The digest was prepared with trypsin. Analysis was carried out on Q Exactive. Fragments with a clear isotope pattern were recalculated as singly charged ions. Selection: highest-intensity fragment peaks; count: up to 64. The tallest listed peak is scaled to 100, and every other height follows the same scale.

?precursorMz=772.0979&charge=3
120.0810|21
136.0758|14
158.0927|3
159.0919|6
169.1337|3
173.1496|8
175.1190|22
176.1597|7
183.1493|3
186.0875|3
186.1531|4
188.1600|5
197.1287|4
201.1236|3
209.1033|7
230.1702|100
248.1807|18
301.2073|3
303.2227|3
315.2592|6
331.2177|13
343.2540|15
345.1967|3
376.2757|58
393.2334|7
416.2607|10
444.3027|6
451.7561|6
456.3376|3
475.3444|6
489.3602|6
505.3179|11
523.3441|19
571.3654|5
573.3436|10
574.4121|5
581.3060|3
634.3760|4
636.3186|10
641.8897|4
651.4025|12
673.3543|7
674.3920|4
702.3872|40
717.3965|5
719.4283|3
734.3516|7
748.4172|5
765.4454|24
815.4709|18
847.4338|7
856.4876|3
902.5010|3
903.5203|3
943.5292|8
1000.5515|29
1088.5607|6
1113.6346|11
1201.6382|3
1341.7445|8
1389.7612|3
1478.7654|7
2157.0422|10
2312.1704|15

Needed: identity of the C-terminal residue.
K = lysine.

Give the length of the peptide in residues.
16 residues.

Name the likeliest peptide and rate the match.
[+229.1629]-TIEEIQGLIDAHNQFK[+229.1629] (high)

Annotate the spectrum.
120.08  immonium F
158.09  int. QG-CO
186.09  int. QG
209.10  int. AH
230.17  tag ion
303.22  a1
331.22  b1
376.28  y1
444.30  b2
451.76  y5++
523.34  y2
573.34  b3
634.38  y3-NH3
651.40  y3
674.39  a4
702.39  b4
748.42  y4-NH3
765.45  y4
815.47  b5
902.50  y5
943.53  b6
1000.55  b7
1088.56  y7
1113.63  b8
1341.74  b10

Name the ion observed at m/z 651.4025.
mz=651.4025; ion=y3; description=the last 3 residues (QFK), charge 1+